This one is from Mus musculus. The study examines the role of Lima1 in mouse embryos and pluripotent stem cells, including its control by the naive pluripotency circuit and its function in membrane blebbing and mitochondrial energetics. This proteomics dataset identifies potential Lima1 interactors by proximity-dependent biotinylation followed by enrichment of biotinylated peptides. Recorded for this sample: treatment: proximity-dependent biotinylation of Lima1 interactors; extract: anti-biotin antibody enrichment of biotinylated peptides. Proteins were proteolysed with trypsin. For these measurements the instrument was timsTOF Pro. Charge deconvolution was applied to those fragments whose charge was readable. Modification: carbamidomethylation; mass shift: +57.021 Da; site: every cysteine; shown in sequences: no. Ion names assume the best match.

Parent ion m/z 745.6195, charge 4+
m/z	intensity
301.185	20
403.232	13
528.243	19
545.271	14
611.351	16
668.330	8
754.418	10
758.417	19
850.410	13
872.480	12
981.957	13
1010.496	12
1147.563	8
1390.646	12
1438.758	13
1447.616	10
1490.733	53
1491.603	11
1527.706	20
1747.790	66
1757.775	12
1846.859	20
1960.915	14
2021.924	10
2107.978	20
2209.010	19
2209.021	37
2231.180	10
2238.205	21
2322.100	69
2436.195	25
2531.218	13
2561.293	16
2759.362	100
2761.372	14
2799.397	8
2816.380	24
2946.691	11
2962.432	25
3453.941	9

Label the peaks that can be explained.
y_3 +PGK 301.19
y_6 +PNV 611.35
y_7 +F 758.42
y_9 +HD 1010.50
y_10 +H 1147.56
y_12 +NE 1390.65
y_13 +H 1527.71
y_15 +GY 1747.79
y_16 +V 1846.86
y_17 +N 1960.92
y_18 +F 2107.98
y_19 +T 2209.02
y_20 +L 2322.10
y_22+++ +NL 850.41
y_24 +PL 2759.36
y_25 +G 2816.38
b_5 545.27
b_8 +LLT 872.48
y_22-H2O 2531.22
b_5-NH3 528.24
b_7-NH3 754.42

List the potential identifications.
YGPLNLLTFNVGYHNEHHDFPNVPGK
Probability: 0.99

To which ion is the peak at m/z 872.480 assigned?
Peak at m/z 872.480, assigned b_8: the first 8 residues (YGPLNLLT), charge 1+.